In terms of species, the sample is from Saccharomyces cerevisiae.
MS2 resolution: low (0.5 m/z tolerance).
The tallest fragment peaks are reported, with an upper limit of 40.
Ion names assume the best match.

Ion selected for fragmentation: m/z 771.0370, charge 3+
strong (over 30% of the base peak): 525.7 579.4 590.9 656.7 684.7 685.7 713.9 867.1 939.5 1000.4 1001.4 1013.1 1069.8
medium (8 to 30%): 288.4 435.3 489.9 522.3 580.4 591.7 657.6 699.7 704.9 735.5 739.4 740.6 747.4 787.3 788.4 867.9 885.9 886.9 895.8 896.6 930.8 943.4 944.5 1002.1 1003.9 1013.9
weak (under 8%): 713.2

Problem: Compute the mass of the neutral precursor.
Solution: 2310.089 Da = 3 × (m/z − 1.00728).

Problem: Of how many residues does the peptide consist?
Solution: Residue count: 19.

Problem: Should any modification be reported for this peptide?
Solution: Yes, namely a TMT 6/10/11-plex tag on the N-terminus and carbamidomethylation on C14.

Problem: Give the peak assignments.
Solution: y2 +LR (288.4) | y3 +F (435.3) | y4 +S (522.3) | y6 +C[Carbamidomethyl]G (739.4) | y8 +GF (943.4) | y9 +G (1000.4) | b7++ (489.9) | b9++ +AM (590.9) | b10++ +M (656.7) | b11++ +G (684.7) | b12++ +G (713.2) | b13++ +F (787.3) | b15++ +C[Carbamidomethyl]G (895.8) | y5 or b3 (579.4) | y16++ or b14++ (867.1) | y8 M+1 (944.5)

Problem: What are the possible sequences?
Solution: [TMT6plex]-HPDNITAAMMGGFC[Carbamidomethyl]GSFLR (confident)

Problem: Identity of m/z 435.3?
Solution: m/z 435.3 represents y3, namely the last 3 residues (FLR), charge 1+.

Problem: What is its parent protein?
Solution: Homoserine kinase (THR1, P17423), residues 146 to 164.